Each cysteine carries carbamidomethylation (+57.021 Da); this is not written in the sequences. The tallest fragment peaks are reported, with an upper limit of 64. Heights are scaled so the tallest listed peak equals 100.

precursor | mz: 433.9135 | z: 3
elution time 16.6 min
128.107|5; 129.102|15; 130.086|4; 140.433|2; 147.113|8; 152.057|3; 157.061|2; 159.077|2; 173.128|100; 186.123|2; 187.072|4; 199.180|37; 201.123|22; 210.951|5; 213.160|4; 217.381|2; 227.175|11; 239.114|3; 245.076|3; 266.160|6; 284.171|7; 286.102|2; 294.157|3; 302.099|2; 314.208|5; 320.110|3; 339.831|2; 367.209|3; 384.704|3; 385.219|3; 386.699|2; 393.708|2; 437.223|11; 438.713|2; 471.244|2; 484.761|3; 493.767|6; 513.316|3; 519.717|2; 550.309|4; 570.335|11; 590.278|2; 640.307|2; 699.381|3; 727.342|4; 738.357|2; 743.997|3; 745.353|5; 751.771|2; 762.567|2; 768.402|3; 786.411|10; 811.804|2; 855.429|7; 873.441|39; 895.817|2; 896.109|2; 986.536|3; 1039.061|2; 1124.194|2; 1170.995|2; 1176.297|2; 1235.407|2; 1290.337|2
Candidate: TVLISSEGKTHK
Confidence in the match: 0.99
Runners-up: none
Calculated mass: 1298.7194 Da | Error: -0.6 ppm | Bond coverage: 10 of 11 | Source protein: Titin (TTN, Q8WZ42) | Location: 12545-12556 | Taxon: Homo sapiens | Order taken from the database: T1-V2
Marked peaks: 129.102 is y1-H2O | 130.086 is y1-NH3 | 147.113 is y1 | 159.077 is internal EG-CO | 173.128 is a2 | 186.123 is internal GK | 187.072 is internal EG | 199.180 is internal LI-CO | 201.123 is b2 | 213.160 is internal VL | 227.175 is internal LI | 239.114 is internal TH | 266.160 is y2-H2O | 284.171 is y2 | 314.208 is b3 | 367.209 is y3-H2O | 384.704 is y7-H2O²⁺ | 385.219 is y3 | 393.708 is y7²⁺ | 437.223 is y8²⁺ | 484.761 is y9-H2O²⁺ | 493.767 is y9²⁺ | 513.316 is y4 | 550.309 is y10²⁺ | 570.335 is y5 | 699.381 is y6 | 768.402 is y7-H2O | 786.411 is y7 | 855.429 is y8-H2O | 873.441 is y8

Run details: The biological material was derived from Homo sapiens. Sample conditions: clinical group: histologically normal; time: fetal; material: heart; extract: basic reversed-phase peptide fractionation; method: basic reversed-phase fractionation, LTQ Orbitrap Elite; fraction: 26. Proteins were cut into peptides with trypsin. Note that fragmentation was by HCD.